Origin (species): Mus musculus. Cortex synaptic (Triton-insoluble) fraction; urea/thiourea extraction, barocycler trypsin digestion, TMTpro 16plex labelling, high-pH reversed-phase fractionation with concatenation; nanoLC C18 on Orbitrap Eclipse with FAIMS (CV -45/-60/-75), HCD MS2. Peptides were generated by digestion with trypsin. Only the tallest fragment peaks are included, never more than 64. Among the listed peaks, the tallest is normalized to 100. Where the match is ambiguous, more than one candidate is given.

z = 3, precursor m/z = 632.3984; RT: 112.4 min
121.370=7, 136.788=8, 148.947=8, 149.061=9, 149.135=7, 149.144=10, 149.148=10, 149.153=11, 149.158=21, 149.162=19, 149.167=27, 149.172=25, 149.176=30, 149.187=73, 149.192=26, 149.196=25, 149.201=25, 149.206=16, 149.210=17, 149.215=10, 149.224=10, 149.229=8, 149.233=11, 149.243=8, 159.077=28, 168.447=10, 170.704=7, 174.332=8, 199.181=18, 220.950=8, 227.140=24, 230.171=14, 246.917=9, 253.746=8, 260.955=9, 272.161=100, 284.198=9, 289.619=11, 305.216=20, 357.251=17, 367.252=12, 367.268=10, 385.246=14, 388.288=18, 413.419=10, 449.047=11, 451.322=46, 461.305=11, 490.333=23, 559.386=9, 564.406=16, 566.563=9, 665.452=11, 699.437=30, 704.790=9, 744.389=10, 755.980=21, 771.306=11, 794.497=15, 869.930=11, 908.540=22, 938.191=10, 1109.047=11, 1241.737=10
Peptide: TGLIIGK(+304.21)GGETIK(+304.21)
Reliability: 99%
Close rivals: nothing close
PTMs: a TMTpro tag on K7 and a TMTpro tag on K13 | Explained intensity: 32% | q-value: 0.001 | Species: Mus musculus | Order not fixed by the main ion series: T1-G2, G6-K7
Fragment ions: b2 159.077; b3 272.161; int. GLI 284.198; cleaved tag 305.216; a4 357.251; b4 385.246; y1 451.322; y2 564.406; y3 665.452; y8 2+ 699.437; y9 2+ 755.980; y4 794.497; y6 908.540